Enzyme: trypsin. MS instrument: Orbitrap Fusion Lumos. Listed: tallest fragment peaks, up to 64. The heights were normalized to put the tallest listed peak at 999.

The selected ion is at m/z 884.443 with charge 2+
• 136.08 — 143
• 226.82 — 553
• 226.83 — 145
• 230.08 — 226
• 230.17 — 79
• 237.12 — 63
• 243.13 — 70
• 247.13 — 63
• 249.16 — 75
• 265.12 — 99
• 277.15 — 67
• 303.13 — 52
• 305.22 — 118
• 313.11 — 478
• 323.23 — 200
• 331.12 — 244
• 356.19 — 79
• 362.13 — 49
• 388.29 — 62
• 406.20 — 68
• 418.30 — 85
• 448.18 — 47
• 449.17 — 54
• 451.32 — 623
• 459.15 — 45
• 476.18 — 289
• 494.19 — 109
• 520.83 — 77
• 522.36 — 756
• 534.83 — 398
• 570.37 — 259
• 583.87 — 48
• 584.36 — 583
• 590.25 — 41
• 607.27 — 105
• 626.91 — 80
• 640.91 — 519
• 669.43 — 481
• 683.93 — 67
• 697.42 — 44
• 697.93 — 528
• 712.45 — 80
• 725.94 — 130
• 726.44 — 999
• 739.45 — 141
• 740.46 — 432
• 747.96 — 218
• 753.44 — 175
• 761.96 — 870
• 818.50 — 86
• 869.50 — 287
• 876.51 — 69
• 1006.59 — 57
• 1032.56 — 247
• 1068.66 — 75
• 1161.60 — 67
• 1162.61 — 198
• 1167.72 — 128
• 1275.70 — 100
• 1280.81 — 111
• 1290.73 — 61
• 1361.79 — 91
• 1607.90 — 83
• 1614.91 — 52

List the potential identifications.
{"NDTYLEYEAFAK(tmtpro)": "near certain"}

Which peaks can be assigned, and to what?
136.08 [imm Y]; 230.08 [b2]; 303.13 [a3]; 305.22 [intact tag]; 313.11 [b3-18]; 331.12 [b3]; 406.20 [internal-YLE]; 451.32 [y1]; 476.18 [b4-18]; 494.19 [b4]; 522.36 [y2]; 607.27 [b5]; 669.43 [y3]; 740.46 [y4]; 869.50 [y5]; 1032.56 [y6]; 1161.60 [y7]

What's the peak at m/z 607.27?
That's b5 at m/z 607.27, in other words the first 5 residues (NDTYL), charge 1+.

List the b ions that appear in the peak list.
b2, b3, b4 and b5.